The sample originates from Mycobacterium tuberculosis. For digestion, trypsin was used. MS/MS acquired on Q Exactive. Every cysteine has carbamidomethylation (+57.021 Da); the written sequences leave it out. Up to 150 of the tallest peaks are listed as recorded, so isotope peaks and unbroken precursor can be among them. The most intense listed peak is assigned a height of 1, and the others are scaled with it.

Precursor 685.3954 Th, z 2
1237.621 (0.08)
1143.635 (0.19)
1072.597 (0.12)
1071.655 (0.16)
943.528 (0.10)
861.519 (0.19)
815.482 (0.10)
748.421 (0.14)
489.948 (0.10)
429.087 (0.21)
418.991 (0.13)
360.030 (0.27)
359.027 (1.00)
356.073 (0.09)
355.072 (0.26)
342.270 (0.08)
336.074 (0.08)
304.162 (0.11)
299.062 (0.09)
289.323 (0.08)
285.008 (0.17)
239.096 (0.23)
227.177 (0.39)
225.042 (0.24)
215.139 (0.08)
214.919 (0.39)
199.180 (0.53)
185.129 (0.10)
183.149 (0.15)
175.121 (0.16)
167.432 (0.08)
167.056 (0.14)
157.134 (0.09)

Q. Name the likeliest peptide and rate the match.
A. LLAEQWLLVER
ID confidence: 99%
Other candidates: none

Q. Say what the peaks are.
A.
175.121	y1
304.162	y2
815.482	y6
943.528	y7
1072.597	y8
1143.635	y9
227.177	b2
199.180	a2

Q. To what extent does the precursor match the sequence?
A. Referenced to the computed m/z of 685.3955, the error is -0.2 ppm.